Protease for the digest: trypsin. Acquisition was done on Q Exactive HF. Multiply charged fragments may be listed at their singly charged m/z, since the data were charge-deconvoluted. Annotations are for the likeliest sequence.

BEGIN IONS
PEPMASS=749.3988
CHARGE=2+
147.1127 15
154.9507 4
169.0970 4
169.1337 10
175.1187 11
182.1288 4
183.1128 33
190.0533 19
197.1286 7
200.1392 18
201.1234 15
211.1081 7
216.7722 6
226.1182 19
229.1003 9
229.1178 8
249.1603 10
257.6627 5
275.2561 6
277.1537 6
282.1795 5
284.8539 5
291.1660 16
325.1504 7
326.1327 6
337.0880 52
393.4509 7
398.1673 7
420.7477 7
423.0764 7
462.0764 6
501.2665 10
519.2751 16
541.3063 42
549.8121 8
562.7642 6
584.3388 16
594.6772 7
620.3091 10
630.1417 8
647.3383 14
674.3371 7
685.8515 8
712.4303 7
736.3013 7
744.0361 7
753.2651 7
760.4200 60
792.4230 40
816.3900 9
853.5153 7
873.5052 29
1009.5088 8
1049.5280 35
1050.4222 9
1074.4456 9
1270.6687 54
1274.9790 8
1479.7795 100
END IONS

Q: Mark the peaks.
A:
147.1127  y1+ +K
291.1660  y3+ +GS
519.2751  y5+ +LD
647.3383  y6+ +Q
760.4200  y7+ +L
873.5052  y8+ +L
549.8121  y10++ +PQ
1270.6687  y12+ +DG
501.2665  y5-H2O+
211.1081  b2-NH3+
325.1504  b3-H2O+
326.1327  b3-NH3+
200.1392  a2+
398.1673  int. DGPQ

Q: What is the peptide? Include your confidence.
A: QVDGPQLLQLDGSK, 99%

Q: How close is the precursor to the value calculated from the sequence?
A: Calculation gives m/z 749.3990, hence an error of -0.3 ppm.

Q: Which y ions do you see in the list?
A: y1, y3, y5, y6, y7, y8, y10 and y12.

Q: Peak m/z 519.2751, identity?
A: The peak at m/z 519.2751 is assigned to y5+, which represents the last 5 residues (LDGSK), charge 1+.